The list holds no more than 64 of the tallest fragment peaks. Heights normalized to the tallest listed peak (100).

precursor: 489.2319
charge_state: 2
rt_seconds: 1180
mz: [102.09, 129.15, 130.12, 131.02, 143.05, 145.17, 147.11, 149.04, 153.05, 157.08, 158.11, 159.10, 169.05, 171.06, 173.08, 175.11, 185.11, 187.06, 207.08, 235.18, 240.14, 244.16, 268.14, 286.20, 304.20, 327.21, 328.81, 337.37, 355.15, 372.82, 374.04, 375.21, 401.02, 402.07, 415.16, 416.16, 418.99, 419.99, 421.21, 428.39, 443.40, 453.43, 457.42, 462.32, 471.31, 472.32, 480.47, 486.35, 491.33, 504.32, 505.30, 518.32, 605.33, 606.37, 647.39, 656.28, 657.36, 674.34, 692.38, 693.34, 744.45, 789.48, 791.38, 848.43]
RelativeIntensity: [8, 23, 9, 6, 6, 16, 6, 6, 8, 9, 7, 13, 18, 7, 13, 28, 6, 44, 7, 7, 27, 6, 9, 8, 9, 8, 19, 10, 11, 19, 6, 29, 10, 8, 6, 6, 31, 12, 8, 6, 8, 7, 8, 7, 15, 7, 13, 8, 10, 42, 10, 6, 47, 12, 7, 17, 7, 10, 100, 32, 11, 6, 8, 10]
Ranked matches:
1. EGVSTEAER (99%)
Formula: C38H64N12O18; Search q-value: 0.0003; Protein: Kinteoplast poly(A) polymerase complex 1 subunit (Tb11.01.7510, Q381K1); Protein's organism: Trypanosoma brucei; Residues whose order the peaks leave open: none
Peaks accounted for: a1 = 102.09 | y1-H2O = 157.08 | a2 = 159.10 | b2-H2O = 169.05 | y1 = 175.11 | b2 = 187.06 | b3-H2O = 268.14 | y2 = 304.20 | b4-H2O = 355.15 | y3 = 375.21 | precursor-H2O^2 = 480.47 | y4-H2O = 486.35 | y4 = 504.32 | y4 M+1 = 505.30 | y5 = 605.33 | y5 M+1 = 606.37 | b7-H2O = 656.28 | b7-H2O M+1 = 657.36 | b7 = 674.34 | y6 = 692.38 | y6 M+1 = 693.34 | y7 = 791.38 | y8 = 848.43

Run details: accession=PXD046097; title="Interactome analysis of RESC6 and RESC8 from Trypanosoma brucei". Organism: Trypanosoma brucei. Biotin labelling (100 µM, 20 min), mitochondrial isolation, streptavidin bead pulldown, SDS-aided on-bead precipitation and trypsin digestion; nano-LC on a 65 cm CSH C18 column, Orbitrap Fusion Lumos, DDA with HCD and ion trap MS2. The sample: strain: procyclic form 29-13; material: mitochondrial extract; extract: streptavidin pulldown of biotinylated proteins; genotype: RESC6-TurboID, RESC14 RNAi. Digestion: trypsin. Mass spectrometer: Orbitrap Fusion Lumos. Fragmentation method: HCD. Low-resolution MS/MS; allow 0.5 m/z on fragment masses.